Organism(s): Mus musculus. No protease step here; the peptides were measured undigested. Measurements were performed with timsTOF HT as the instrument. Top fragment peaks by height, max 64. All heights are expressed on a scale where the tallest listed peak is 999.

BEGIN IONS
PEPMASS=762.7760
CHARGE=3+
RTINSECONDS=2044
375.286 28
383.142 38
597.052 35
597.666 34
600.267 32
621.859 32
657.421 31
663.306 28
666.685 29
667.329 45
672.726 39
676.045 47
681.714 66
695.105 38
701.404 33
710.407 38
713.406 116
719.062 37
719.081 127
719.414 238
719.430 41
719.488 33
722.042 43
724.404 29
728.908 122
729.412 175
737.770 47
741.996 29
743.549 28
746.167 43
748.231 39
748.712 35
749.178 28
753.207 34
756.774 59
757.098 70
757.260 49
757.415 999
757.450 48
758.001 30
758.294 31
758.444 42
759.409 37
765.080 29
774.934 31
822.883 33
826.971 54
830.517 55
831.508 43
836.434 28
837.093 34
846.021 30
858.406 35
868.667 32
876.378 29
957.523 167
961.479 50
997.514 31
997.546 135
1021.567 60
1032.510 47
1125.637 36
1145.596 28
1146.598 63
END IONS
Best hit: ALSDLHAHKLRVDPVNFKLL, probability 90%
Theoretical neutral mass: 2285.3008 Da | Matched intensity: 19% | Bond coverage: 6 of 19 | Measured neutral mass: 2285.306 Da | Residues the ladder does not order: A1-L2, S3-R11, V12-D13, P14-V15, N16-F17
Interpreted peaks:
- 729.412: b13²⁺ isotope
- 957.523: b17²⁺
- 728.908: b13²⁺
- 757.098: precursor-NH3³⁺
- 1021.567: b18²⁺
- 756.774: precursor-H2O³⁺
- 830.517: y7
- 826.971: b15²⁺
- 701.404: y18³⁺
- 621.859: b11²⁺